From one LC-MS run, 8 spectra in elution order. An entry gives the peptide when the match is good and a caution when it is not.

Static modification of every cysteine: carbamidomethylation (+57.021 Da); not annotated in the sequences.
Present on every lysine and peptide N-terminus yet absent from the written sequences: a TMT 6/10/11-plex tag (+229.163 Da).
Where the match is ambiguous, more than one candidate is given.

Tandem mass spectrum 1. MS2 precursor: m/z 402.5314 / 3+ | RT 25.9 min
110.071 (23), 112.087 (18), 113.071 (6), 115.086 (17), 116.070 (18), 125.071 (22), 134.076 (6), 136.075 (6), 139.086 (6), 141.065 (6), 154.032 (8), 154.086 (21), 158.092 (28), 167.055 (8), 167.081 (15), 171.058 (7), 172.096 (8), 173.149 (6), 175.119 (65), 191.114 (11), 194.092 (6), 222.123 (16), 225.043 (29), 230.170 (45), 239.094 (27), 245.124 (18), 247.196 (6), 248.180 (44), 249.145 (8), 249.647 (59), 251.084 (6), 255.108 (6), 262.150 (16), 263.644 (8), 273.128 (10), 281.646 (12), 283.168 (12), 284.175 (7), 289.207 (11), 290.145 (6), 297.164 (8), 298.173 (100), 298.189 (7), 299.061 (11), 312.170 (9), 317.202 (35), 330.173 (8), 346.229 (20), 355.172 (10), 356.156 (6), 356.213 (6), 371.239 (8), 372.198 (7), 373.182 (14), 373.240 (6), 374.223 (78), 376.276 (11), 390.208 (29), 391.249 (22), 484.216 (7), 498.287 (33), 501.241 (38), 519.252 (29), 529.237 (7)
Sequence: not identified

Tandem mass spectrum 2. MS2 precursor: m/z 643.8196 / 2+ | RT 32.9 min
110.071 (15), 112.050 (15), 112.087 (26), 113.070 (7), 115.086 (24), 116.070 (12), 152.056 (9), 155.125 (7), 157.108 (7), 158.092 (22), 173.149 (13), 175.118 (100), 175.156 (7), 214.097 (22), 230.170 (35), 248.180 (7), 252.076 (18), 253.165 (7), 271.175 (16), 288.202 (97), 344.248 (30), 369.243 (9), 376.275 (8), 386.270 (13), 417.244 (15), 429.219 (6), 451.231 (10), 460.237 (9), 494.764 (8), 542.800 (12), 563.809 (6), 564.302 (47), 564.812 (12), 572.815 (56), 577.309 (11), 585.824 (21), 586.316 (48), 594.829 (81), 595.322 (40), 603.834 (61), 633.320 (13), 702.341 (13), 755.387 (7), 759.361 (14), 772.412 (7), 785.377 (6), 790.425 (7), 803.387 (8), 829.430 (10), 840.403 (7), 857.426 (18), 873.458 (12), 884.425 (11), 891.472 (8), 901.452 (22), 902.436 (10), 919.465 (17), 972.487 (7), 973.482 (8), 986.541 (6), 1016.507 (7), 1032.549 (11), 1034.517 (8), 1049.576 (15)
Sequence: RTS(+79.97)SEELR (good); RT(+79.97)SSEELR (speculative)
The site of the modification is ambiguous.
Chemical formula: C46[13C]4H89N15[15N]O21P
Backbone bonds with an ion: 5 of 7
Protein: SLAIN motif-containing protein 2 (SLAIN2, Q9P270)
Peak assignments (best match): imm. R-NH3 (112.087); y_1-H2O (157.108); y_1-NH3 (158.092); y_1 (175.118); tag ion (230.170); y_2-NH3 (271.175); y_2 (288.202); b_1 (386.270); y_3 (417.244); b_6-H3PO4^2 (451.231); p-H3PO4^2 (594.829); y_5 (633.320); y_6-H3PO4 (702.341); b_5-H3PO4 (772.412); y_7-H3PO4 (803.387); b_6-H3PO4 (901.452)

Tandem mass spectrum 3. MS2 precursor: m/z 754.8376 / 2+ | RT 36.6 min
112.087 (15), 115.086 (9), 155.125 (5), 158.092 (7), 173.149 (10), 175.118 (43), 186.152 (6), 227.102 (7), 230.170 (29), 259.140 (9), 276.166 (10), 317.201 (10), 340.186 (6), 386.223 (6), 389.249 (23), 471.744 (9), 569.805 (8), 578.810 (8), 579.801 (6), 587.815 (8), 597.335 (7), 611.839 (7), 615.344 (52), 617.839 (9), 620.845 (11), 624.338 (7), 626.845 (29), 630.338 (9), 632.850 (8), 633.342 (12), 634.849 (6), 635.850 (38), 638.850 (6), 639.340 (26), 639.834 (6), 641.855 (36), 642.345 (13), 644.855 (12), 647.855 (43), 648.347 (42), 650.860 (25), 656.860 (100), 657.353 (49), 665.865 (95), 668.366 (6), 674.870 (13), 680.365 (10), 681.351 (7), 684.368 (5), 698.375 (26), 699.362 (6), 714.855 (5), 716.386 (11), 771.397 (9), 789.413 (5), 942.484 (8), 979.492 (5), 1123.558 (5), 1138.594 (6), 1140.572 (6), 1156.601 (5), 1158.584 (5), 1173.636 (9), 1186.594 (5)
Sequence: SS(+79.97)RSS(+79.97)PELTR (good); S(+79.97)SRSS(+79.97)PELTR (speculative); SSRS(+79.97)S(+79.97)PELTR (speculative)
The site of the modification is ambiguous.
Chemical formula: C52[13C]4H100N17[15N]O26P2
Backbone bonds with an ion: 5 of 9
Protein: Serine/arginine repetitive matrix protein 2 (SRRM2, Q9UQ35)
Peak assignments (best match): imm. R-NH3 (112.087); y_1-NH3 (158.092); y_1 (175.118); tag ion (230.170); y_2-NH3 (259.140); y_2 (276.166); b_1 (317.201); b_2-H3PO4 (386.223); y_3 (389.249); y_5-H2O (597.335); y_5 (615.344); y_6-H3PO4 (684.368); y_7-H3PO4 (771.397)

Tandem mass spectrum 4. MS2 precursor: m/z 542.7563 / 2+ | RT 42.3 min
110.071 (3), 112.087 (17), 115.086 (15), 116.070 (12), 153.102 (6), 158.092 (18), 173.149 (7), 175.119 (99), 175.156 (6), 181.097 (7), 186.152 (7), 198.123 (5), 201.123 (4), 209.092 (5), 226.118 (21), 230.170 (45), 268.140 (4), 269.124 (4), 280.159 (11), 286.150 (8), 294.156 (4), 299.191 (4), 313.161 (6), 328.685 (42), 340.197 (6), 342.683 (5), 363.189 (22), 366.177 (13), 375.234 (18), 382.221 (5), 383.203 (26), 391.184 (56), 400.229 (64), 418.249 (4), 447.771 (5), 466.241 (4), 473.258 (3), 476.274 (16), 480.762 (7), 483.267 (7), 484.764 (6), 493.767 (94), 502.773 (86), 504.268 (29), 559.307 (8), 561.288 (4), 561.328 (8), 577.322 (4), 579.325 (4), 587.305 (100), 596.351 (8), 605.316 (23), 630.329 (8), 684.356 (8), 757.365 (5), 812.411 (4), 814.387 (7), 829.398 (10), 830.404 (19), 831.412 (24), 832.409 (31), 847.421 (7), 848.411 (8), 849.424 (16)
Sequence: no confident match

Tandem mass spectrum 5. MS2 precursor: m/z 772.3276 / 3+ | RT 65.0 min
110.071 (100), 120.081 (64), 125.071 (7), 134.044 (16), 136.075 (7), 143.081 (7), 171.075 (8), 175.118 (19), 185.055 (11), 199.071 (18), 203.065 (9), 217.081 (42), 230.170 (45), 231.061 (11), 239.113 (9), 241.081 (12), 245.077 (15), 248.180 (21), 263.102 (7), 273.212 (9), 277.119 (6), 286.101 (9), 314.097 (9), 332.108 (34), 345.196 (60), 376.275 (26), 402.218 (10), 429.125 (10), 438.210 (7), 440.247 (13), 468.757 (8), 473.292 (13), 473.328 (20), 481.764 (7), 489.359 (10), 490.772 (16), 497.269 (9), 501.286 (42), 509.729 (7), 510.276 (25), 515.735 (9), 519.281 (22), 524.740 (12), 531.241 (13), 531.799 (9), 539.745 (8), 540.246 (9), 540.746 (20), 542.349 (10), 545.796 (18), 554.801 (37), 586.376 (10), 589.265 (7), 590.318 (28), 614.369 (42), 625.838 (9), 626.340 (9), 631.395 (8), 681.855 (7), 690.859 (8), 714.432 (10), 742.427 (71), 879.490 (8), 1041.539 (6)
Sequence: not identified

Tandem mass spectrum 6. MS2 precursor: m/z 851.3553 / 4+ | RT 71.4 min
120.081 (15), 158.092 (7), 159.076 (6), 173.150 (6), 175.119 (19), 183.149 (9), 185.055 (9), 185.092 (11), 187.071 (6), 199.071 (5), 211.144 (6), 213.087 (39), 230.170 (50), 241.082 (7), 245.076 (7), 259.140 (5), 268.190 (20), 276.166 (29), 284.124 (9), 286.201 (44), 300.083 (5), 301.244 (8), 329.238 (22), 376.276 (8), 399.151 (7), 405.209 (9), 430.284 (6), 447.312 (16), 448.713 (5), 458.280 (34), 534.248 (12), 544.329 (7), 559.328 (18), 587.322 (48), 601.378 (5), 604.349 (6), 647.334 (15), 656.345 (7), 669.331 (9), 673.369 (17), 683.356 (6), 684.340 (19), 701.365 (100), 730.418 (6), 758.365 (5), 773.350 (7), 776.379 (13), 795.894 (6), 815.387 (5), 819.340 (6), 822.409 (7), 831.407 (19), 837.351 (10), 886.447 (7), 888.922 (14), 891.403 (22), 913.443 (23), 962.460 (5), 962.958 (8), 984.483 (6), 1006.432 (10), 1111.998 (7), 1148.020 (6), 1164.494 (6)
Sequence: VEENPDADS(+79.97)DFDAKS(+79.97)SADDEIEETR (fair); VEENPDADS(+79.97)DFDAKSS(+79.97)ADDEIEETR (speculative)
The site of the modification is ambiguous.
Protein: Nuclear speckle splicing regulatory protein 1 (NSRP1, Q9H0G5)
Peak assignments (best match): imm. F (120.081); y_1-NH3 (158.092); int. SA (159.076); y_1 (175.119); int. PD-CO (185.092); int. DA (187.071); int. PD (213.087); tag ion (230.170); int. DE (245.076); y_2-NH3 (259.140); y_2 (276.166); int. PDA (284.124); a_1 (301.244); b_1 (329.238); int. PDAD (399.151); y_3 (405.209); a_2 (430.284); b_2 (458.280); y_4 (534.248); int. DAK (544.329); a_3 (559.328); b_3 (587.322); y_5 (647.334); a_4 (673.369); b_4-H2O (683.356); b_4-NH3 (684.340); b_4 (701.365); y_6-H2O (758.365); y_6 (776.379); y_12-H3PO4^2 (795.894); y_13-H3PO4^2 (831.407); y_14-H3PO4^2 (888.922); y_7 (891.403); b_6 (913.443); y_15-H3PO4^2 (962.460); y_15-H3PO4^2 iso1 (962.958); b_7 (984.483); y_8 (1006.432); y_10 (1164.494)

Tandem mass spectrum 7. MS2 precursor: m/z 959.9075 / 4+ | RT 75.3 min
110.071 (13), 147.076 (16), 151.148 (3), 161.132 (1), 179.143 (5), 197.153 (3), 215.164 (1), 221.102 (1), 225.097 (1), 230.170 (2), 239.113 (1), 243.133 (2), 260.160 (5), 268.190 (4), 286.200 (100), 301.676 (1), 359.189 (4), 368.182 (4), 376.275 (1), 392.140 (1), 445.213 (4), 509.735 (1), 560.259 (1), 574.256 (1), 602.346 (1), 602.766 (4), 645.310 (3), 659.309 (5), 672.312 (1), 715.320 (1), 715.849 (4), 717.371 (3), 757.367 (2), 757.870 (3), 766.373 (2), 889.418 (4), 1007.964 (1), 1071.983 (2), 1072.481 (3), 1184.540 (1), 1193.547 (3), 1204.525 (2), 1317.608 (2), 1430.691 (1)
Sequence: TRDDGDEEGLLTHSEEELEHS(+79.97)QDTDADDGALQ (tentative); TRDDGDEEGLLTHSEEELEHSQDT(+79.97)DADDGALQ (speculative)
The site of the modification is ambiguous.
Protein: RNA-binding protein Raly (RALY, Q9UKM9)
Peak assignments (best match): imm. H (110.071); y_1 (147.076); tag ion (230.170); y_2-NH3 (243.133); y_2 (260.160); b_3^2 (301.676); b_4^2 (359.189); b_6^2 (445.213); b_7^2 (509.735); b_8^2 (574.256); b_3 (602.346); b_9^2 (602.766); b_10^2 (659.309); b_11^2 (715.849); b_4 (717.371); b_5-NH3 (757.367); b_12^2 (766.373); b_6 (889.418); b_17^2 (1071.983); b_17^2 iso1 (1072.481); b_19-NH3^2 (1184.540); b_9 (1204.525); b_10 (1317.608); b_11 (1430.691)

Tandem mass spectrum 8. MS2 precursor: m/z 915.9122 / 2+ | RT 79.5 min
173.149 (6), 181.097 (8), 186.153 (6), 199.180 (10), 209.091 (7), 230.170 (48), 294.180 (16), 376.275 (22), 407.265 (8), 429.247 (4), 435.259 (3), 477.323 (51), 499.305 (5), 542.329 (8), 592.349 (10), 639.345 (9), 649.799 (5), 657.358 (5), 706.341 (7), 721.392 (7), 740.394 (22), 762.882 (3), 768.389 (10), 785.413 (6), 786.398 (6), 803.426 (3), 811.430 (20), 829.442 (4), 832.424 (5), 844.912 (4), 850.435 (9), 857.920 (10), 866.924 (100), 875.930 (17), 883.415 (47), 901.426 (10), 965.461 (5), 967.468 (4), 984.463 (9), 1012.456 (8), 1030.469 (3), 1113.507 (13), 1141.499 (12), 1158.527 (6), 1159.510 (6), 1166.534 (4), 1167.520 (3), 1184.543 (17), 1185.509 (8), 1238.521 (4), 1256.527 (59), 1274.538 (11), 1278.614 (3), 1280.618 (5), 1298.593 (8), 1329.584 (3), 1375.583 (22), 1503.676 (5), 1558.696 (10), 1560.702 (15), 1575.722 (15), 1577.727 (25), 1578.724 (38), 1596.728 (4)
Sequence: no peptide assigned

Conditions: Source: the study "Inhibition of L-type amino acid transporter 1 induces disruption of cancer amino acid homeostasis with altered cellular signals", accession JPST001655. The sample was sourced from Homo sapiens. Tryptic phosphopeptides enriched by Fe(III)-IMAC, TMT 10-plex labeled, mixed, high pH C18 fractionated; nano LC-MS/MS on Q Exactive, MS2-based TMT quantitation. Recorded for this sample: material: biliary tract cancer cells; strain: KKU-100; time: 15 min; extract: Fe(III)-IMAC phosphopeptide enrichment. Proteins were proteolysed with trypsin. Instrument used: Q Exactive.